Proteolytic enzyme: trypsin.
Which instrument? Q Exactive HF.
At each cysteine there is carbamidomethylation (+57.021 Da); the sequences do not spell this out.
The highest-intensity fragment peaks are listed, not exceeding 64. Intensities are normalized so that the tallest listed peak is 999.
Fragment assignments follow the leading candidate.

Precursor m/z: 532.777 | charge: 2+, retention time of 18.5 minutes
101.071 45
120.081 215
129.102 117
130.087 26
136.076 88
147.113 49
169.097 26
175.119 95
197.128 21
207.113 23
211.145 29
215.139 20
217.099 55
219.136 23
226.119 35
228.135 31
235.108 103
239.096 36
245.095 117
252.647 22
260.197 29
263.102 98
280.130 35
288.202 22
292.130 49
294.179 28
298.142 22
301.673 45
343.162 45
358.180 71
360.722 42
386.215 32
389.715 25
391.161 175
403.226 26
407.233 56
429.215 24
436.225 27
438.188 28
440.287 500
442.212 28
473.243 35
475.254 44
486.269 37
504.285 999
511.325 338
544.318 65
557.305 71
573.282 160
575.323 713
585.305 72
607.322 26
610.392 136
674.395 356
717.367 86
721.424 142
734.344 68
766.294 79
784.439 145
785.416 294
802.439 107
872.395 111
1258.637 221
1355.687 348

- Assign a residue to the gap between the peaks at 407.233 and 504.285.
  The spacing comes out at 97.052. That corresponds to proline (P), residue mass 97.053.

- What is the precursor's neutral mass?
  1063.539 Da, found by subtracting 1.00728 from the m/z and multiplying the difference by 2.

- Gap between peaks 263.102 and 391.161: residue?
  Gap: 128.059 | Match: glutamine (Q) | Residue mass: 128.059

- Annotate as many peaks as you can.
  - y1+ +K, 147.113
- y2+ +L, 260.197
- y3+ +M(+15.99), 407.233
- y4+ +P, 504.285
- y4++, 252.647
- y5+ +A, 575.323
- y6+ +V, 674.395
- b2+ +FD, 263.102
- b3+ +Q, 391.161
- y1-H2O+, 129.102
- y1-NH3+, 130.087
- y4-CH4SO+, 440.287
- y5-CH4SO+, 511.325
- y6-CH4SO+, 610.392
- y7-NH3+, 785.416
- b2-H2O+, 245.095
- a2+, 235.108
- int AP, 169.097
- int QV, 228.135
- int DQV, 343.162
- int PM(+15.99)L, 358.180
- int APM(+15.99)L, 429.215
- imm. Q, 101.071
- imm. F, 120.081

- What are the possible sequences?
  FDQVAPM(+15.99)LK (confidence 99%)

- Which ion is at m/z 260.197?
  The peak at m/z 260.197 belongs to y2+, i.e. the last 2 residues (LK), charge 1+.

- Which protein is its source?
  Eukaryotic translation initiation factor 3 subunit K (CHLRE_12g515650v5, A8JHW7), residues 205 to 213.

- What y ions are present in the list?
  y1, y2, y3, y4, y5 and y6.